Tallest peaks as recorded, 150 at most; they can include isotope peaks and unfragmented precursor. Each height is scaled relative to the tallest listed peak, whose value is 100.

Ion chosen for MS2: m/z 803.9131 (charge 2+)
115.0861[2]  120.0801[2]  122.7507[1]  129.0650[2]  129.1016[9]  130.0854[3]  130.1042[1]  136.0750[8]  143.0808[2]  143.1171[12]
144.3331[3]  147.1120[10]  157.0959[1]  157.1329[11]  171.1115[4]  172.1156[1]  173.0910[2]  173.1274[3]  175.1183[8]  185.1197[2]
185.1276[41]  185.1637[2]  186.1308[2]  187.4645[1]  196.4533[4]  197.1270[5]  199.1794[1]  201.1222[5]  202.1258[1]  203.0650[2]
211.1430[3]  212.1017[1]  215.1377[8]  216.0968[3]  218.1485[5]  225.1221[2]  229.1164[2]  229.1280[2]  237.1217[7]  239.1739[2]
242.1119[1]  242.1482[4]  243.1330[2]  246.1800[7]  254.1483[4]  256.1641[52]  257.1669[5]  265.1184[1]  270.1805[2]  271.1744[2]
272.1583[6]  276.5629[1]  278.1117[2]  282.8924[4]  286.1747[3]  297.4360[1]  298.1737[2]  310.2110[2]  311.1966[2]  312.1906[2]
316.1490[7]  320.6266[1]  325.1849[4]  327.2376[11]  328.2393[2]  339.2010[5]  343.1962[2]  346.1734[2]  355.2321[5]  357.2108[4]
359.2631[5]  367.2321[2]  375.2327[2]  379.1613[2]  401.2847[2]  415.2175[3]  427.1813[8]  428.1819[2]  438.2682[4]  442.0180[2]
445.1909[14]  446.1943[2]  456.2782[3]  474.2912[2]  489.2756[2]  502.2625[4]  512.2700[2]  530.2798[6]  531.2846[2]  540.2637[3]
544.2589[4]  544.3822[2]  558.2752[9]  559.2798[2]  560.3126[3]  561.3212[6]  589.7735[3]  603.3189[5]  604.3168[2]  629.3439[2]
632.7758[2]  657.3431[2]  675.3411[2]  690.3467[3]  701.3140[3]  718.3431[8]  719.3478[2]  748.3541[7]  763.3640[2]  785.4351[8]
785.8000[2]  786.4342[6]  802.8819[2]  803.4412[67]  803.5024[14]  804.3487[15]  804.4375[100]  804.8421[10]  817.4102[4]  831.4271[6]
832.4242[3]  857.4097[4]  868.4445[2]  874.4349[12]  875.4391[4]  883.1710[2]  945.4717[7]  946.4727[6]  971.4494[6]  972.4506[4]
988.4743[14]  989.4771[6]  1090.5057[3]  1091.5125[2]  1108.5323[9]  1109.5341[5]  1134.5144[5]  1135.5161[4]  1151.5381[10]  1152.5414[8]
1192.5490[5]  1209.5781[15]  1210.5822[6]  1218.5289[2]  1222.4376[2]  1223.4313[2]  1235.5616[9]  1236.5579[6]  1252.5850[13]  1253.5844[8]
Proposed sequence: LAAVTYNGVDNNR[+0.9840]AK
ID confidence: 85%
Mass error: +0.4 ppm | Bond coverage: 13 of 14 | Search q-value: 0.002 | Species: Sparus aurata | Neutral mass: 1605.812 Da | Residues the ladder does not order: L1-A2
Fragment ions:
ion	m/z
b3	256.1641
b2	185.1276
y9	988.4743
y11	1252.5850
internal AV-CO	143.1171
y8	874.4349
a4	327.2376
a2	157.1329
y10	1151.5381
y1	147.1120
y11-NH3	1235.5616
y1-H2O	129.1016
y6	718.3431
imm. Y	136.0750
y10 M+1	1152.5414
y11 M+1	1253.5844
internal TY-CO	237.1217
y11-NH3 M+1	1236.5579
y9-NH3	971.4494
internal AVT	272.1583
y9 M+1	989.4771
y5	603.3189
y2-NH3	201.1222
y2	218.1485
y10-NH3	1134.5144
b3 M+1	257.1669
b4	355.2321
y7	817.4102
y9-NH3 M+1	972.4506
internal AAV	242.1482
internal AV	171.1115
internal AVT-H2O	254.1483
y8-NH3	857.4097
y10-NH3 M+1	1135.5161
b5-H2O	438.2682
y8 M+1	875.4391
y1-NH3	130.0854
b5	456.2782
y6-NH3	701.3140
y6 M+1	719.3478
b2 M+1	186.1308
y4	489.2756
internal YN	278.1117
a4 M+1	328.2393
internal AAVT	343.1962
internal R[+0.9840]A	229.1280
internal AA-CO	115.0861
internal AA	143.0808
internal TYN	379.1613
y3	375.2327
y5 M+1	604.3168
internal GV	157.0959
internal TY	265.1184
y2-NH3 M+1	202.1258
y1-H2O M+1	130.1042
internal AV M+1	172.1156

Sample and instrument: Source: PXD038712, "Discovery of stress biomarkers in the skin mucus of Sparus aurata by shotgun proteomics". Sample from Sparus aurata. Proteins were digested with trypsin. The peptides were measured on Q Exactive.